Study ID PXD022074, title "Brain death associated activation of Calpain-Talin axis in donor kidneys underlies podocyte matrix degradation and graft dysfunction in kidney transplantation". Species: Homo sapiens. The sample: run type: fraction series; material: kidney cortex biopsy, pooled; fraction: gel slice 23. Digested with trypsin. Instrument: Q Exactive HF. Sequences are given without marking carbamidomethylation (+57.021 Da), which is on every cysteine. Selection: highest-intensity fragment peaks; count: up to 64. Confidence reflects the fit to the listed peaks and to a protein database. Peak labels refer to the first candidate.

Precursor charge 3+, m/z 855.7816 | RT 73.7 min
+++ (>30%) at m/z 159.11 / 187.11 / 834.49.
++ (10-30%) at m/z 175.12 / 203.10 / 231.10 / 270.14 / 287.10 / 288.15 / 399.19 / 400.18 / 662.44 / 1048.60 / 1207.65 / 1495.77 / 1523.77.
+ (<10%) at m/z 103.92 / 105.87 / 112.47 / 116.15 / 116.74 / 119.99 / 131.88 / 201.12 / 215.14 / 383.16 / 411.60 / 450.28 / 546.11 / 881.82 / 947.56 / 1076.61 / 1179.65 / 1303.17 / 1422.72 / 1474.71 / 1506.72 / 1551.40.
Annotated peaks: 175.12 y1 +R; 450.28 y3 +FK; 662.44 y5 +IV; 834.49 y7 +GD; 947.56 y8 +L; 1076.61 y9 +T[Formyl]; 1207.65 y10 +M; 1422.72 y12 +NT; 1523.77 y13 +T; 187.11 b2 +SV; 288.15 b3 +T; 270.14 b3-18; 399.19 b4-18; 159.11 a2; 201.12 int(VT); 203.10 int(TE-28); 215.14 int(IT); 231.10 int(TE); 287.10 int(NGD); 400.18 int(LNGD)
Peptide: SVTELNGDIITNTMT[Formyl]LGDIVFKR, 65%; or SVTELNGDIITNT[Formyl]MTLGDIVFKR, 15%; or SVTELNGDIIT[Formyl]NTMTLGDIVFKR, 10%
These differ only in where the modification sits.
Neutral mass: 2564.323 Da